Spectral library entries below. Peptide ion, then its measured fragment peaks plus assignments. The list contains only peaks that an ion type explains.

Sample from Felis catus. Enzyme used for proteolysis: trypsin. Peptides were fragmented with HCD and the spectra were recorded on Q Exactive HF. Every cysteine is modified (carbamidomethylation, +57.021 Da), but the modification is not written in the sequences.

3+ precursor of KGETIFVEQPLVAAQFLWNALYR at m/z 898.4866
200.104	77 int AQ
211.144	398 int PL
226.119	101 int QP
233.165	77 int IF-CO
240.096	125 int EQ-H2O
242.149	77 int VAA
247.144	113 int FV
258.108	258 int EQ
261.160	85 int IF
271.140	92 int AAQ
300.169	130 int LW
310.213	136 int PLV
338.184	265 y2
357.177	564 int VEQ
452.742	91 b8 2+
516.778	212 b9 2+
522.304	115 y4
529.298	132 b5
565.298	260 b10 2+
613.329	81 b11-NH3 2+
636.344	354 y5
676.361	265 b6
775.431	366 b7
822.427	1000 y6
904.468	104 b8
935.512	551 y7
936.499	121 b17 2+
1014.528	122 b9-H2O
1032.532	996 b9
1082.590	579 y8
1210.634	391 y9
1242.659	96 b11
1281.672	244 y10
1352.707	485 y11
1451.781	249 y12
Match confidence: 99%

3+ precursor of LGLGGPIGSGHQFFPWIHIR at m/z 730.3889
101.072	224 imm. Q
110.072	904 imm. H
115.051	60 int GG
120.081	1000 imm. F
127.087	64 int GP-CO
143.118	399 a2
155.082	97 int GP
159.092	235 imm. W
171.113	366 b2
175.119	807 y1
183.150	342 int PI-CO
195.087	67 int GH
211.144	161 int PI
212.103	196 int GGP
228.135	226 int GLG
251.150	64 int IH
288.203	230 y2
408.237	62 y3-NH3
425.261	211 y3
538.350	99 y4
821.480	692 y6
968.543	227 y7
1115.614	247 y8
1243.677	96 y9
Match confidence: 99%

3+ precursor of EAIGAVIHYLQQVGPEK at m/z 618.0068
86.097	1000 imm. L/I
101.072	84 imm. Q
102.055	79 a1
110.072	289 imm. H
127.086	28 int GP-CO
129.067	29 int GA
129.103	108 y1-H2O
130.087	46 y1-NH3
136.076	116 imm. Y
143.118	26 int IG-CO
147.113	84 y1
155.082	154 int GP
171.113	46 int IG
173.092	179 a2
183.077	87 b2-H2O
201.087	121 b2
223.156	48 int IH-CO
227.104	36 int PE
228.135	114 int QV
242.150	46 int LQ
251.151	85 int IH
258.146	27 y2-H2O
273.134	28 int HY-CO
284.125	28 int GPE
296.161	64 b3-H2O
301.129	49 int HY
350.220	27 int VIH
353.182	68 b4-H2O
373.208	67 y3
414.214	34 int IHY
421.255	46 int AVIH
430.232	157 y4
529.301	50 y5
599.813	75 y10 2+
768.387	28 y7-NH3
898.505	46 y8
1061.562	75 y9
1198.621	54 y10
Match confidence: 99%